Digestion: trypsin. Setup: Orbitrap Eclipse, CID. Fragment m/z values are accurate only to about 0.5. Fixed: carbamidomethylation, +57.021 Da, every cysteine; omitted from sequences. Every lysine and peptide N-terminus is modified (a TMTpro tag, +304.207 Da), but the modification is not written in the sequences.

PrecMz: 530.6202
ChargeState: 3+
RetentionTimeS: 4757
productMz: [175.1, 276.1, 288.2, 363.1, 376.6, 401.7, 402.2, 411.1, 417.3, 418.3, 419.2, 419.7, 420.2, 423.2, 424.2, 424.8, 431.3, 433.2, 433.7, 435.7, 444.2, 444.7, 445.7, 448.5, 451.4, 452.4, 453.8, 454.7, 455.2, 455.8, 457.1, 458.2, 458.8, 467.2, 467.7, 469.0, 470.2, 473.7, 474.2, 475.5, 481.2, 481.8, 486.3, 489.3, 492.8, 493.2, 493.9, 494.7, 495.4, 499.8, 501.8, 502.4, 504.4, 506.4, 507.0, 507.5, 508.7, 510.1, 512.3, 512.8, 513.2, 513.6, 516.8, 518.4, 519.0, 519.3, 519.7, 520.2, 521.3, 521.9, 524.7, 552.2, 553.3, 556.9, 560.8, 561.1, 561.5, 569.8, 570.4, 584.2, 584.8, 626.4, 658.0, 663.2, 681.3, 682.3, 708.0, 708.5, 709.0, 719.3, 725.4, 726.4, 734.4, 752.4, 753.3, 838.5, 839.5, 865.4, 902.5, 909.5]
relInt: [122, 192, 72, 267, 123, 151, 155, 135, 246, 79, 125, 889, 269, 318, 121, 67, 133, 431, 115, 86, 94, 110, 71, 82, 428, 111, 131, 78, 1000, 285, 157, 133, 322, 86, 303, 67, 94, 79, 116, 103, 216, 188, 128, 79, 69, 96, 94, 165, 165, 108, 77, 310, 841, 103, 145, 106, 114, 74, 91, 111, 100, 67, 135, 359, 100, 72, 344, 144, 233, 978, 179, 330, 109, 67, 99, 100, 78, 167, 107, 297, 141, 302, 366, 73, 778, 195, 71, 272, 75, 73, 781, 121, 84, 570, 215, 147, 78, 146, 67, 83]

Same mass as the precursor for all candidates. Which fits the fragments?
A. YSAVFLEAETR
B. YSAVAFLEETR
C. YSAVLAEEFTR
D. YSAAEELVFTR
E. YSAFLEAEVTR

C fits best.

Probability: 0.99
Fragment ions: 175.1 y_1+ | 276.1 y_2+ | 423.2 y_3+ | 552.2 y_4+ | 681.3 y_5+ | 752.4 y_6+ | 376.6 y_6++ | 865.4 y_7+ | 433.2 y_7++ | 518.4 y_9++ | 626.4 b_3+ | 725.4 b_4+ | 838.5 b_5+ | 419.7 b_5++ | 909.5 b_6+ | 455.2 b_6++ | 519.7 b_7++ | 584.2 b_8++ | 658.0 b_9++ | 708.5 b_10++ | 473.7 y_8-H2O++ | 424.2 y_3+ isotope | 553.3 y_4+ isotope | 682.3 y_5+ isotope | 726.4 b_4+ isotope | 753.3 y_6+ isotope | 839.5 b_5+ isotope